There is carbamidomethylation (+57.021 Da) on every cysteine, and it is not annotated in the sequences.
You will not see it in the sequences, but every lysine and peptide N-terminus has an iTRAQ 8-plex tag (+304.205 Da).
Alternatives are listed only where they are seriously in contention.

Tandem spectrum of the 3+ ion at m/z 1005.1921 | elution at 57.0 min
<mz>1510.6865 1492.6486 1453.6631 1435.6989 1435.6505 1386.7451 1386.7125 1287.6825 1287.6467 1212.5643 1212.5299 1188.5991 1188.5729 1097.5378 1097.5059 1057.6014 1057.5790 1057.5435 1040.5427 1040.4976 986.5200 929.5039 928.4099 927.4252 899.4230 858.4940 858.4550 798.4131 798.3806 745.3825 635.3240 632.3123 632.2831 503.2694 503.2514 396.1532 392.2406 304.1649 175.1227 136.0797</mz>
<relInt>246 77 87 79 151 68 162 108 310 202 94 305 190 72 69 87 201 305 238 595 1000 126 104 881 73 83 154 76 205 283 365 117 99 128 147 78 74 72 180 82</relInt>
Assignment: SQDYEIGDGTTGVVVMAGALLEQAER (99%)
Formula: C121[13C]7H209N34[15N]O46S; Monoisotopic mass: 3012.5017 Da; Precursor error: +17.5 ppm; Share of listed intensity explained: 64%; Cleavages seen: 17 of 25; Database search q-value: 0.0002; Observed mass: 3012.554 Da
Fragment matches: [(304.1649, "y2 +ER"), (503.2514, "y4 +QA"), (632.3123, "y5 +E"), (745.3825, "y6 +L"), (858.4550, "y7 +L"), (929.5039, "y8 +A"), (986.5200, "y9 +G"), (1057.5790, "y10 +A"), (1188.5991, "y11 +M"), (1287.6825, "y12 +V"), (1386.7451, "y13 +V"), (392.2406, "b1 +S"), (635.3240, "b3 +QD"), (798.3806, "b4 +Y"), (927.4252, "b5 +E"), (1097.5378, "b7 +IG"), (1212.5643, "b8 +D"), (1040.5427, "y10-NH3"), (503.2694, "b2-NH3"), (1453.6631, "b11-H2O"), (1510.6865, "b12-H2O")]

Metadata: organism=Arachis hypogaea. The sample: run type: fraction series; material: shell; extract: high-pH reversed-phase peptide fraction; itraq channels: mixed treatment conditions. Proteins were cut into peptides with trypsin. MS/MS acquired on TripleTOF 5600.